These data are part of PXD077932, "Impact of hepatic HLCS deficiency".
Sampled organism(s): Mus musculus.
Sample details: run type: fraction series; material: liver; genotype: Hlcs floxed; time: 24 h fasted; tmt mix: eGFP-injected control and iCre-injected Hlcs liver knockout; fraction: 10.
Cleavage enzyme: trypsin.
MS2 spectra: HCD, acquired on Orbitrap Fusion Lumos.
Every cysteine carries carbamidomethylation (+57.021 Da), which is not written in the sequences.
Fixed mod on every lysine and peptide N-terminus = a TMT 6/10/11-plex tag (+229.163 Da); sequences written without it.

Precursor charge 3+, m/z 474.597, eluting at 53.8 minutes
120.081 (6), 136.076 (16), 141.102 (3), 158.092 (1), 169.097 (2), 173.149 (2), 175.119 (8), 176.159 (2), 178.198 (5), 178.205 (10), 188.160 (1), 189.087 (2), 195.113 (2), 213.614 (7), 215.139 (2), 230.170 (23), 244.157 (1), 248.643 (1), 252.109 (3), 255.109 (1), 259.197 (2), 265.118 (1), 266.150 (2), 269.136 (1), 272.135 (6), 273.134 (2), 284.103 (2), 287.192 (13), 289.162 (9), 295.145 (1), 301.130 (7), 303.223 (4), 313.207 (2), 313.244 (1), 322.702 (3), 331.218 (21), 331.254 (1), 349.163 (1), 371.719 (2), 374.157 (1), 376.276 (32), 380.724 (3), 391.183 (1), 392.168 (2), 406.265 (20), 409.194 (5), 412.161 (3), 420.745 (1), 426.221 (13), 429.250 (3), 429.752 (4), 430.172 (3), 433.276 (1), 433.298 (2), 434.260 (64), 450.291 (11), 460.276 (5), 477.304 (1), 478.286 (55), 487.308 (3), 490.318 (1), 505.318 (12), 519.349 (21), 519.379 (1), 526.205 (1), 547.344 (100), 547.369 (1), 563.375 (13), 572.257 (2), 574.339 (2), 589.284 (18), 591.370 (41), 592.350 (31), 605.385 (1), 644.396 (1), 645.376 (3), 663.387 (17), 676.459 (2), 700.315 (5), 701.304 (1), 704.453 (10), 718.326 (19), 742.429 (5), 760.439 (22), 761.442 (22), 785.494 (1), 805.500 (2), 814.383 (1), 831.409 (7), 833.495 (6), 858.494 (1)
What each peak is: {"y1": 175.119, "y2": 289.162, "y3": 426.221, "y3(2+)": 213.614, "y4": 589.284, "y4(2+)": 295.145, "y5": 718.326, "y6": 831.409, "b1": 331.218, "b2": 478.286, "b3": 591.370, "b4": 704.453, "b5": 833.495, "y1-NH3": 158.092, "y2-NH3": 272.135, "y3-NH3": 409.194, "y4-NH3": 572.257, "y5-H2O": 700.315, "y5-NH3": 701.304, "y6-NH3": 814.383, "b2-H2O": 460.276, "a1": 303.223, "a2": 450.291, "a3": 563.375, "a4": 676.459, "a5": 805.500, "int EYH-H2O": 412.161, "int EYH": 430.172, "Imm-F": 120.081, "Imm-Y": 136.076, "intact tag": 230.170}
What it could be:
* TFLLEYHNR (near certain)
Mods: only the fixed ones; Intensity explained: 42%; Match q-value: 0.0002; Organism: Mus musculus; Order taken from the database: none